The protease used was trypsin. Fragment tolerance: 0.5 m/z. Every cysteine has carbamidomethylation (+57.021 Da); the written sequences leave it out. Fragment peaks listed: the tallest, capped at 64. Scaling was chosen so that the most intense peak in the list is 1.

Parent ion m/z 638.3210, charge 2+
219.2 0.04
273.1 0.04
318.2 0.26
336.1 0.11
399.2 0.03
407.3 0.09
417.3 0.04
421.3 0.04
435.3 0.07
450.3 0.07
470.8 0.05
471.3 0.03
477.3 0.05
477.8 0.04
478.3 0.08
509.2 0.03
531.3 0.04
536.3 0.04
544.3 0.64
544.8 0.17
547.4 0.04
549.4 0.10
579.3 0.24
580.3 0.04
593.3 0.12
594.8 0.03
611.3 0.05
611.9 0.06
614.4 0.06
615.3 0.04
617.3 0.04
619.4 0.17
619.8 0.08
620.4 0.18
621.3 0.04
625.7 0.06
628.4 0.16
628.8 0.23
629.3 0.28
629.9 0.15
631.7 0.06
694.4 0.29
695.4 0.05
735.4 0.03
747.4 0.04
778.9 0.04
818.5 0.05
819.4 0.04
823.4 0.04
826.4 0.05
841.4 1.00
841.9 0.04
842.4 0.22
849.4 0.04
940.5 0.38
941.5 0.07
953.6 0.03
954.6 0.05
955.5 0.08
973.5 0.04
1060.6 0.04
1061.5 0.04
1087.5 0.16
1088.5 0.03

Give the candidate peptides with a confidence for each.
STFVFDEFKR [99%]

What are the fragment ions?
y3 450.3; y4 579.3; y5 694.4; y6 841.4; y6^2 421.3; y7 940.5; y7^2 470.8; y8 1087.5; y8^2 544.3; y9^2 594.8; b3 336.1; b4 435.3; b7 826.4; b8 973.5; y6-H2O 823.4; b3-H2O 318.2; b4-H2O 417.3; b8-H2O 955.5; a4 407.3; p-H2O^2 629.3; y4 13C 580.3; y5 13C 695.4; y7 13C 941.5; y8 13C 1088.5

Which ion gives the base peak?
What appears at m/z 841.4 is y6, namely the last 6 residues (FDEFKR), charge 1+.

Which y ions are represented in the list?
y3, y4, y5, y6, y7, y8 and y9.

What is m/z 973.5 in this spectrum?
What appears at m/z 973.5 is b8, namely the first 8 residues (STFVFDEF), charge 1+.